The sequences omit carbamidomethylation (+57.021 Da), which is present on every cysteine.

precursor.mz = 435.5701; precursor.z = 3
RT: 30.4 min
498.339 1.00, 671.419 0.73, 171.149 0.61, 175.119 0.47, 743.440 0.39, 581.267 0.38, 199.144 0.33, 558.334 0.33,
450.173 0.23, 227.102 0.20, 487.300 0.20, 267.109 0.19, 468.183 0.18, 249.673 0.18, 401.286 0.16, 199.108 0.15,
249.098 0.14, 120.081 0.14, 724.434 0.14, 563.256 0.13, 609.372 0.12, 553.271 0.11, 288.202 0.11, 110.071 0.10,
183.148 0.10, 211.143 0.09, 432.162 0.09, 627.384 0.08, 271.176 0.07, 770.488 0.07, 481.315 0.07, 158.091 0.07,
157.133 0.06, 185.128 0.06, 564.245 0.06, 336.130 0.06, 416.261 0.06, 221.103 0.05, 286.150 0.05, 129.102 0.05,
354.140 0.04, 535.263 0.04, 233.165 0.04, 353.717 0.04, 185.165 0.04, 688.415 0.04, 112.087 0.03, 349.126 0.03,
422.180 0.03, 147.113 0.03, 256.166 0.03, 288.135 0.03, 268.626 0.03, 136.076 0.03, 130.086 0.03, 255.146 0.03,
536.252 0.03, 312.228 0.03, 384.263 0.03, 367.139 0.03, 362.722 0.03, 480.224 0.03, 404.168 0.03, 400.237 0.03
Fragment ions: 175.12 y1 +R, 288.20 y2 +L, 401.29 y3 +L, 498.34 y4 +P, 249.67 y4++, 627.38 y5 +E, 724.43 y6 +P, 362.72 y6++, 267.11 b2 +EH, 354.14 b3 +S, 468.18 b4 +N, 581.27 b5 +L, 158.09 y1-NH3, 271.18 y2-NH3, 384.26 y3-NH3, 481.32 y4-NH3, 609.37 y5-H2O, 353.72 y6-H2O++, 249.10 b2-H2O, 336.13 b3-H2O, 450.17 b4-H2O, 563.26 b5-H2O, 564.25 b5-NH3, 553.27 a5, 183.15 internal LP-CO, 199.11 internal PE-CO, 211.14 internal LP, 227.10 internal PE, 110.07 H immonium, 112.09 R-NH3 immonium
Candidate: EHSNLPEPLLR
Probability correct: 0.99
Modified residues: none
Mass error: +0.0 ppm
Backbone bonds with an ion: 9 of 10
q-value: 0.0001
Order not shown by the fragments: E1-H2

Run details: Digestion: trypsin. Instrument: Q Exactive (fragmentation by HCD).